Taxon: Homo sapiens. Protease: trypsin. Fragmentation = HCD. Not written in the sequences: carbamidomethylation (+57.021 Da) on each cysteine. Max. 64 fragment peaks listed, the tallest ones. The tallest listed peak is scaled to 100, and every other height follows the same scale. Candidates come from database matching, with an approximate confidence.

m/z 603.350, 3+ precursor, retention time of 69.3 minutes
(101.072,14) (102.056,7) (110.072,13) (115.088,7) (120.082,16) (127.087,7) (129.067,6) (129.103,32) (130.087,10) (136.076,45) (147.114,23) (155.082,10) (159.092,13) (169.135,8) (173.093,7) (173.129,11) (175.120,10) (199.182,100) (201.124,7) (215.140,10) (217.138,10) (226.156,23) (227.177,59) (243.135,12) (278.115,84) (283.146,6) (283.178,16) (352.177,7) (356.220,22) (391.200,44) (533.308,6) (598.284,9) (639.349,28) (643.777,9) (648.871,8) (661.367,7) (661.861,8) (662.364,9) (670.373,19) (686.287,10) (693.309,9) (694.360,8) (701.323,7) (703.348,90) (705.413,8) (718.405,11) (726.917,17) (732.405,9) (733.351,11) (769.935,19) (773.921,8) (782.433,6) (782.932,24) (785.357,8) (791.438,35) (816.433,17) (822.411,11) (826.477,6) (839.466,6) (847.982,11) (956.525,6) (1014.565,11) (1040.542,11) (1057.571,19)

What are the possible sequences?
LLELGPKPEVAQQ(deam)TRK
Chance of being right: 0.95
Also possible: LLELGPKPEVAQ(deam)QTRK (0.05)

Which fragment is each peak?
a_2 199.182, b_2 227.177, y_14^2+ 791.438, y_1-H2O 129.103, y_14-NH3^2+ 782.932, y_1 147.114, b_3 356.220, y_12^2+ 670.373, y_9 1057.571, y_13^2+ 726.917, internal-GPK 283.178, imm. Q 101.072, y_13-NH3^2+ 718.405, y_15^2+ 847.982, y_9-NH3 1040.542, y_1-NH3 130.087, y_12-NH3^2+ M+1 662.364, y_6 732.405, y_12-NH3^2+ 661.861, imm. E 102.056, y_5 661.367, y_15-NH3^2+ 839.466, y_14-H2O^2+ 782.433, y_4 533.308

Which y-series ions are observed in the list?
y1, y4, y5, y6, y9, y12, y13, y14 and y15.